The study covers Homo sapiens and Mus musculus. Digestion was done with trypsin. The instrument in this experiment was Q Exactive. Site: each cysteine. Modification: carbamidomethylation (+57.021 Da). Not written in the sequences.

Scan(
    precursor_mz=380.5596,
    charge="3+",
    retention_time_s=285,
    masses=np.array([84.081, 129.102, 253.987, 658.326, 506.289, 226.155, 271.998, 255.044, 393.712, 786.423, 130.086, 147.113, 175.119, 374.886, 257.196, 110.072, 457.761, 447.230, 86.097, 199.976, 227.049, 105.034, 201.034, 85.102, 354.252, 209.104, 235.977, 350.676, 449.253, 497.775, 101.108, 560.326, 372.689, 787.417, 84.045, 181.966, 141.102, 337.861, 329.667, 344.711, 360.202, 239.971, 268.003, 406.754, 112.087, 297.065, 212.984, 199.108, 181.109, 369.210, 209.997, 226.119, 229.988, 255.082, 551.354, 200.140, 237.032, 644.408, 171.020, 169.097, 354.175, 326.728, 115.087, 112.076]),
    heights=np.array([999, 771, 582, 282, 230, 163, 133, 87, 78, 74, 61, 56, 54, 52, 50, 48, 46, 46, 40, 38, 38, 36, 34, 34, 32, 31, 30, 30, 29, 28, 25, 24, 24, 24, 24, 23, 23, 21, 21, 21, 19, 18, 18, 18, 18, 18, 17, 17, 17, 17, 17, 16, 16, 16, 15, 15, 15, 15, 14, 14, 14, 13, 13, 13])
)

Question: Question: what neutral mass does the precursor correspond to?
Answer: 1138.657 Da, from (m/z − 1.00728) × 3.

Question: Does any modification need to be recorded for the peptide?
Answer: No modifications to list.

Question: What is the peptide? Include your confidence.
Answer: KPKKPNSANR
Match probability: 99%

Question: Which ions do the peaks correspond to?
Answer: 84.08 imm. K-NH3, 101.11 a1+, 112.09 imm. R-NH3, 175.12 y1+, 226.16 b2+, 329.67 y6++, 337.86 y9+++, 354.25 b3+, 360.20 y3+, 374.89 precursor-NH3+++, 393.71 y7++, 447.23 y4+, 449.25 y8-NH3++, 457.76 y8++, 497.78 y9-NH3++, 506.29 y9++, 658.33 y6+, 786.42 y7+